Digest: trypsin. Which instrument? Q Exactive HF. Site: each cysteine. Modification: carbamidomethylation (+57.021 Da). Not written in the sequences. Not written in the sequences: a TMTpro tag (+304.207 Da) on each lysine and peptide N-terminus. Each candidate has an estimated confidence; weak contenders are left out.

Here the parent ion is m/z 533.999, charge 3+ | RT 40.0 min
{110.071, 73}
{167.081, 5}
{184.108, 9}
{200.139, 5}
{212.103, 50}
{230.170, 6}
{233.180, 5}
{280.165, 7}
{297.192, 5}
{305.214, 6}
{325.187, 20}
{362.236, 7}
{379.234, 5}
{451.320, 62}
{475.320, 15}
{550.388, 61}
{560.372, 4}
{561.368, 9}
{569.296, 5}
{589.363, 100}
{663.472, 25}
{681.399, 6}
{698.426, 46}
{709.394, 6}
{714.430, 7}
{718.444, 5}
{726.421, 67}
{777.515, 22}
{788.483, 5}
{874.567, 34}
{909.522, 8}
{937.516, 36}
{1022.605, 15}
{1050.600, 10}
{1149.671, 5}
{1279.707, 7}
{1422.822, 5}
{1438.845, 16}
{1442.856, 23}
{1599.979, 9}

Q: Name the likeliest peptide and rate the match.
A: GLNHPNIVK
Confidence in the match: firm

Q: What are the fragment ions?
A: 451.32 = y1; 550.39 = y2; 663.47 = y3; 777.52 = y4; 874.57 = y5; 362.24 = b1; 475.32 = b2; 589.36 = b3; 726.42 = b4; 937.52 = b6; 1050.60 = b7; 1149.67 = b8; 709.39 = b4-NH3; 561.37 = a3; 698.43 = a4; 909.52 = a6; 1022.61 = a7; 1599.98 = precursor; 184.11 = internal PN-CO; 212.10 = internal PN; 325.19 = internal PNI; 110.07 = immonium H; 305.21 = tag ion

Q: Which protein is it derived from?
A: MAP/microtubule affinity-regulating kinase 4 (Mark4, D4A6T9), residues 112 to 120.

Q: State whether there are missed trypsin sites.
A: Count: 0.

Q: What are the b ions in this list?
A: b1, b2, b3, b4, b6, b7 and b8.

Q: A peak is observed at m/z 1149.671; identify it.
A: mz=1149.671; ion=b8; description=the first 8 residues (GLNHPNIV), charge 1+